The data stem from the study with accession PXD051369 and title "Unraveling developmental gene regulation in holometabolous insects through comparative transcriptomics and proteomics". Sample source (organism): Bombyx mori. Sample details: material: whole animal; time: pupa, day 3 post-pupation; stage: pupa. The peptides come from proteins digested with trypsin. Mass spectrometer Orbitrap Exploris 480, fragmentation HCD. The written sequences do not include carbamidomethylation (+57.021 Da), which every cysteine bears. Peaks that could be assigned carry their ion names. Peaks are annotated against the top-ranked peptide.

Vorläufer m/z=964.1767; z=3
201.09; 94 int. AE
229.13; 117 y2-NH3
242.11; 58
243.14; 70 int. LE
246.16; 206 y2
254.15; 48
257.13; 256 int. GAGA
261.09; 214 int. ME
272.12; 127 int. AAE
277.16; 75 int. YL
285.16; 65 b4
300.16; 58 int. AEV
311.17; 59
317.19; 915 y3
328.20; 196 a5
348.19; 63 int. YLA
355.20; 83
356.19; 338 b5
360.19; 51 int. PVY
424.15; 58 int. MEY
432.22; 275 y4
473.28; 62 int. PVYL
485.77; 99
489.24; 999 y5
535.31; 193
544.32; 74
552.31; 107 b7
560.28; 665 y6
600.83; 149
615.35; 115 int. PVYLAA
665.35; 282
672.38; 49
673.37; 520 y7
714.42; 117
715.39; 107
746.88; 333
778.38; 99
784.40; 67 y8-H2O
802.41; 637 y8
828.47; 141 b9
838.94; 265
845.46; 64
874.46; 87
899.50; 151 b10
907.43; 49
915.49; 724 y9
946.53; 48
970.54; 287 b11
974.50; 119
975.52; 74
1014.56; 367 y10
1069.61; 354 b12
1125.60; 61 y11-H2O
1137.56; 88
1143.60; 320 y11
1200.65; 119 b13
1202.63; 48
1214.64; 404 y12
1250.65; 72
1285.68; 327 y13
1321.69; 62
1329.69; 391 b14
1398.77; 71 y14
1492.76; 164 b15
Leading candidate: VGAGAPVYLAAVMEYLAAEVLELAGN(+0.98)AAR
How sure: 0.99
Also possible: n/a
Calculated monoisotopic mass: 2889.4946 Da | Explained intensity: 79% | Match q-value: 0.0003 | Precursor neutral mass: 2889.508 Da